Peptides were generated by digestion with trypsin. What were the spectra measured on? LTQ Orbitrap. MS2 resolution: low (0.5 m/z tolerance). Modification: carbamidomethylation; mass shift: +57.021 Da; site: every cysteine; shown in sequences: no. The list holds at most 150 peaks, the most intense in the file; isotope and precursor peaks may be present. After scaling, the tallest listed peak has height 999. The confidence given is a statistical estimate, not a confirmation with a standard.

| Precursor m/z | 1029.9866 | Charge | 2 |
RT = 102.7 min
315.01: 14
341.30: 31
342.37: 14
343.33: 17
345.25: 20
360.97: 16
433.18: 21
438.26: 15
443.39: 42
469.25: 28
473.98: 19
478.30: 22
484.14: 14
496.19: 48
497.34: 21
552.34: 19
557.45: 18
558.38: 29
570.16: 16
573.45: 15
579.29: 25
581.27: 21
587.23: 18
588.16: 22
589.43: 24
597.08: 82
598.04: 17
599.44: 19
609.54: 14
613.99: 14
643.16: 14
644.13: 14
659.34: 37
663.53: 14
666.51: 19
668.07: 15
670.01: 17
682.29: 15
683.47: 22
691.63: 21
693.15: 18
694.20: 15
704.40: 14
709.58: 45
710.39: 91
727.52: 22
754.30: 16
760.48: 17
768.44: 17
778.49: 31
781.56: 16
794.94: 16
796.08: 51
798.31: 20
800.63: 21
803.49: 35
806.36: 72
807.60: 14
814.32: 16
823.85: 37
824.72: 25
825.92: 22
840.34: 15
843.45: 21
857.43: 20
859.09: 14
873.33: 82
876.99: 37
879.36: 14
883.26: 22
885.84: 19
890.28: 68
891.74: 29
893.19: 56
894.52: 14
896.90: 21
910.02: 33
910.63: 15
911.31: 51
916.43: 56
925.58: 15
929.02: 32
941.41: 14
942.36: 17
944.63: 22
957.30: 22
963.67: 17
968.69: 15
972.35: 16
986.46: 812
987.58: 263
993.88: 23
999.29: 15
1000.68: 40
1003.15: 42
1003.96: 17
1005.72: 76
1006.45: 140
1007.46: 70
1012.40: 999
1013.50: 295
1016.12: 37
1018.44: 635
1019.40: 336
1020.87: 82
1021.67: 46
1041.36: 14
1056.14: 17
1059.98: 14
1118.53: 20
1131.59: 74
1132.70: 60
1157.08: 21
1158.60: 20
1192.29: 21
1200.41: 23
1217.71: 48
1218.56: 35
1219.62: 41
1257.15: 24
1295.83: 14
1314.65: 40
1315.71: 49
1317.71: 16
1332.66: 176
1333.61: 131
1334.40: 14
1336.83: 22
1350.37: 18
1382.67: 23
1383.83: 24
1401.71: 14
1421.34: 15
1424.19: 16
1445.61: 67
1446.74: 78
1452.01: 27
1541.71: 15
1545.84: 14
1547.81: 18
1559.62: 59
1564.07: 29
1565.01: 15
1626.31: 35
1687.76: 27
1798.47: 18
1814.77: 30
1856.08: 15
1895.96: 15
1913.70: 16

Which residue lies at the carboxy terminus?
Lysine (K)

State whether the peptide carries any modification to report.
No modifications to list.

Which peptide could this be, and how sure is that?
1. QGDAELINSIPDFYFSDK: 99%

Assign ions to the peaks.
478.30 y(4)-18
496.19 y(4)
497.34 y(4) iso1
597.08 b(6)-17
598.04 b(6)-17 iso1
659.34 y(5)
710.39 b(7)-17
727.52 b(7)
806.36 y(6)
911.31 b(9)-17
1018.44 y(8)
1019.40 y(8) iso1
1020.87 parent-18^2
1131.59 y(9)
1132.70 y(9) iso1
1314.65 y(11)-18
1332.66 y(11)
1333.61 y(11) iso1
1382.67 b(13)-18
1445.61 y(12)
1687.76 y(14)

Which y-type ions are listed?
y4, y5, y6, y8, y9, y11, y12 and y14.

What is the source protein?
Vacuolar protein sorting-associated protein 54 (VPS54, Q12071), residues 201 to 218.

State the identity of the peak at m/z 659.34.
The ion observed at m/z 659.34 is y(5). It represents the last 5 residues (YFSDK), charge 1+.

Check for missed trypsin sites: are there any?
The peptide contains none.